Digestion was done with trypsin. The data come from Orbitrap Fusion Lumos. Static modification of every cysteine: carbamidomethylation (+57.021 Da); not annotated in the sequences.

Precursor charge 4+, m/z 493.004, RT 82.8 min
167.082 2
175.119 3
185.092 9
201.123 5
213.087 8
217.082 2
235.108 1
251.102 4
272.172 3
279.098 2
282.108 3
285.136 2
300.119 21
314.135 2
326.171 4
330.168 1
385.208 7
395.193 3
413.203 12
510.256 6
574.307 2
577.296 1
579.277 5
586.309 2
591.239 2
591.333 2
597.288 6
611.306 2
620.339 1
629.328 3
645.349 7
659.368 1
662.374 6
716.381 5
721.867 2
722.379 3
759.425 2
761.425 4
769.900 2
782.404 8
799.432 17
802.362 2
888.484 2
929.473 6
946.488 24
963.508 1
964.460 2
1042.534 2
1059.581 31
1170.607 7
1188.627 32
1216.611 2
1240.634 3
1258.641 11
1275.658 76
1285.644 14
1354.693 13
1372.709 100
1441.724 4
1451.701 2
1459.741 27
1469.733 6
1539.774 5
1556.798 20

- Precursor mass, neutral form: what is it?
  It comes to 1967.987 Da, via (m/z − 1.00728) × 4.

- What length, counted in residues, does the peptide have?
  17 residues in total.

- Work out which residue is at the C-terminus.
  R, arginine.

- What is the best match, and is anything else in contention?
  SPDLPSPSELFHAYRPR
Match probability: 99%

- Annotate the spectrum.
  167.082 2 b2-18
175.119 3 y1
185.092 9 b2
201.123 5 ?
213.087 8 int PD
217.082 2 int SE
235.108 1 int AY
251.102 4 ?
272.172 3 y2
279.098 2 ?
282.108 3 b3-18
285.136 2 int FH
300.119 21 b3
314.135 2 int PSE
326.171 4 int PDL
330.168 1 int SEL
385.208 7 a4
395.193 3 b4-18
413.203 12 b4
510.256 6 b5
574.307 2 y4-17
577.296 1 ?
579.277 5 b6-18
586.309 2 y9-17^2
591.239 2 ?
591.333 2 y4
597.288 6 b6
611.306 2 int PSPSEL
620.339 1 ?
629.328 3 y10-18^2
645.349 7 y5-17
659.368 1 ?
662.374 6 y5
716.381 5 ?
721.867 2 y12-17^2
722.379 3 ?
759.425 2 ?
761.425 4 ?
769.900 2 y13-18^2
782.404 8 y6-17
799.432 17 y6
802.362 2 ?
888.484 2 ?
929.473 6 y7-17
946.488 24 ?
963.508 1 ?
964.460 2 ?
1042.534 2 ?
1059.581 31 y8
1170.607 7 y9-18
1188.627 32 y9
1216.611 2 ?
1240.634 3 ?
1258.641 11 y10-17
1275.658 76 y10
1285.644 14 ?
1354.693 13 y11-18
1372.709 100 y11
1441.724 4 y12-18
1451.701 2 ?
1459.741 27 y12
1469.733 6 ?
1539.774 5 y13-17
1556.798 20 y13

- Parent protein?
  Uncharacterized protein (g.43784, A0A1B6EJY3, Cuerna arida), residues 369 to 385; the same sequence is also encoded elsewhere (other genes: 2).